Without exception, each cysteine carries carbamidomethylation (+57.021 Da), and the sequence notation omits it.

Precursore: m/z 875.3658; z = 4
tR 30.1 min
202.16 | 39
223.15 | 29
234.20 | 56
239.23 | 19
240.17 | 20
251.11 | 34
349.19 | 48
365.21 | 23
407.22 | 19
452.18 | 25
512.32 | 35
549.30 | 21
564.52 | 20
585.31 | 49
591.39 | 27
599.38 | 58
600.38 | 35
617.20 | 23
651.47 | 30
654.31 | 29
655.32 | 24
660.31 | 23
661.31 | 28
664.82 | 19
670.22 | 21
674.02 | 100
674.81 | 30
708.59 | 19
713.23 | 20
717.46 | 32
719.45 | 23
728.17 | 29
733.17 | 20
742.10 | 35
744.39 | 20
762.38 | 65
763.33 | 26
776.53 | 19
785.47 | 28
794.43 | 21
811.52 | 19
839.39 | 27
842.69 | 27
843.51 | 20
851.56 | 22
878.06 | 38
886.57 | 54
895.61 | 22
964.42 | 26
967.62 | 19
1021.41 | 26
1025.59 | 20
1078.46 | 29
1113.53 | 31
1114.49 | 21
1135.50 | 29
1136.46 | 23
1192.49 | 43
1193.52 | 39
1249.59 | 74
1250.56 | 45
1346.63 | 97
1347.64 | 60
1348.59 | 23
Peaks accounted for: 674.02 (y14++); 1346.63 (y14+); 1249.59 (y13+); 762.38 (y6+); 1347.64 (y14+ isotope); 599.38 (y5+); 234.20 (y2+); 349.19 (y3+); 1192.49 (y12+); 1193.52 (y12+ isotope); 512.32 (y4+); 717.46 (y15++); 651.47 (b18+++); 654.31 (b6-NH3+); 1135.50 (y11+); 1078.46 (y10+); 839.39 (b8-NH3+); 964.42 (y8+); 763.33 (y6+ isotope); 1021.41 (y9+); 1136.46 (y11+ isotope); 851.56 (b16++); 794.43 (b15++); 744.39 (y6-H2O+); 240.17 (b2-NH3+); 239.23 (b2-H2O+ or b4++); 967.62 (b18-H2O++ or b29+++)
Best candidate: QKGYGHGQGSYSSYSNSYNSPGGGGGSDYSYDSK
Certainty: near certain, 99%
Runners-up: none
Modified residues: none
Precursor error: +1.0 ppm
Matched intensity: 52%
Cleavages seen: 16 of 33
From protein: Interleukin enhancer-binding factor 3 (Ilf3, Q9Z1X4)
Position in protein: 775-808
Organism: Mus musculus
Order not shown by the fragments: Q1-S15, S17-Y18, S27-D28, S33-K34

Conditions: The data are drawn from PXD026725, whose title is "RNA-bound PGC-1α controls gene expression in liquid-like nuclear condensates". Source species: Mus musculus. Proteolysis: trypsin. The fragment scans are low resolution (about ±0.5 m/z).